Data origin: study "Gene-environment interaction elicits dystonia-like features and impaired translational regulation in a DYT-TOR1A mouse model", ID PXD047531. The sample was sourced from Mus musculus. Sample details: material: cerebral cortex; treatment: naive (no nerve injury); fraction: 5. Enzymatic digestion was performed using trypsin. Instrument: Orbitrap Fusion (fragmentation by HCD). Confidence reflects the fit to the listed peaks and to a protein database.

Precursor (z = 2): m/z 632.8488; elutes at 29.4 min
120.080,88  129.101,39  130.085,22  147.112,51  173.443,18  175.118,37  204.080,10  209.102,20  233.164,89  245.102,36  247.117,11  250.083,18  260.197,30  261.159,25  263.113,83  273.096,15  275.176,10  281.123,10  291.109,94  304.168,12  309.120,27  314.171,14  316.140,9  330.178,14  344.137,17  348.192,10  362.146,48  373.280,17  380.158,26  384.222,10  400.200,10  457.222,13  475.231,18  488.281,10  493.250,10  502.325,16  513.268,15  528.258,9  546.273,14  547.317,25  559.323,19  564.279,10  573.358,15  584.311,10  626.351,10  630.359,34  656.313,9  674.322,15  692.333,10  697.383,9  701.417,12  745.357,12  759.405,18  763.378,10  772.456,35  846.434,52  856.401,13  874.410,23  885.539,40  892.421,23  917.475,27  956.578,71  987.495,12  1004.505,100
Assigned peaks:
mz,ion
129.10,y1-H2O+
130.09,y1-NH3+
147.11,y1+
209.10,internal-HA
260.20,y2+
281.12,a2+
291.11,b2-H2O+
309.12,b2+
314.17,internal-AEL
362.15,b3-H2O+
373.28,y3+
380.16,b3+
384.22,internal-ALAQ
475.23,b4-H2O+
493.25,b4+
502.33,y4+
546.27,b5-H2O+
547.32,y10++
564.28,b5+
573.36,y5+
674.32,b6-H2O+
692.33,b6+
701.42,y6+
745.36,b7-H2O+
763.38,b7+
772.46,y7+
874.41,b8-H2O+
885.54,y8+
892.42,b8+
956.58,y9+
987.50,b9-H2O+
Candidates:
1. [Acetyl]-EHALAQAELLK | leaning
Neutral mass: 1263.683 Da